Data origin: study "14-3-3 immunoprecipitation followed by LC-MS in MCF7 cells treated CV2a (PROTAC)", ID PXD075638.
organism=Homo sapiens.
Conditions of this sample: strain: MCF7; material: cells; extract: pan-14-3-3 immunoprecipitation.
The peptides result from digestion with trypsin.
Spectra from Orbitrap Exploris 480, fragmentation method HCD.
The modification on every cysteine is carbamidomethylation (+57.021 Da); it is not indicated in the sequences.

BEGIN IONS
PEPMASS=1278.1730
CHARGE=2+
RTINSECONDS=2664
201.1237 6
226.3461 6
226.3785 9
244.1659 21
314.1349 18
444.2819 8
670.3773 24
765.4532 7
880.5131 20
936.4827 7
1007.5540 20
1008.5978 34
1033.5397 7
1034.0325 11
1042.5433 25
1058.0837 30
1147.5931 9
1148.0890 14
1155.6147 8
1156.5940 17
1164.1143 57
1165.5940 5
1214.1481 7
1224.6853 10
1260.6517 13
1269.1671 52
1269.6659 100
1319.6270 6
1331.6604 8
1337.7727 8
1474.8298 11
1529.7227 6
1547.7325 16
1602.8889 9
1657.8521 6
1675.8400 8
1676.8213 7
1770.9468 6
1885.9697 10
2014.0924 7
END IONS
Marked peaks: a2 (201.1237), y2 (244.1659), int PDT (314.1349), y4 (444.2819), y6 (670.3773), y7-H2O (765.4532), y8 (880.5131), y18 2+ (1007.5540), y19 2+ (1058.0837), b21-H2O 2+ (1147.5931), b21-NH3 2+ (1148.0890), y21-NH3 2+ (1155.6147), b21 2+ (1156.5940), y21 2+ (1164.1143), y11 (1224.6853), p-H2O 2+ (1269.1671), p-NH3 2+ (1269.6659), b12 (1331.6604), y12 (1337.7727), y13 (1474.8298), b14-H2O (1529.7227), b14 (1547.7325), y14 (1602.8889), b15 (1675.8400), b17 (1885.9697), y18 (2014.0924)
Peptide candidates:
  EVPDTPTNVQHLTDKPLPESIPK - very strong, 99%
Share of listed intensity explained: 77%
Backbone bonds with an ion: 12 of 22
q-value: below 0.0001
Source protein: Protein FAM83B (FAM83B, Q5T0W9)
Position in protein: 579-601
Measured neutral mass: 2554.331 Da
Order not fixed by the main ion series: E1-V2, P3-D4, P6-V9, T13-D14, P16-L17, P18-E19, S20-I21, P22-K23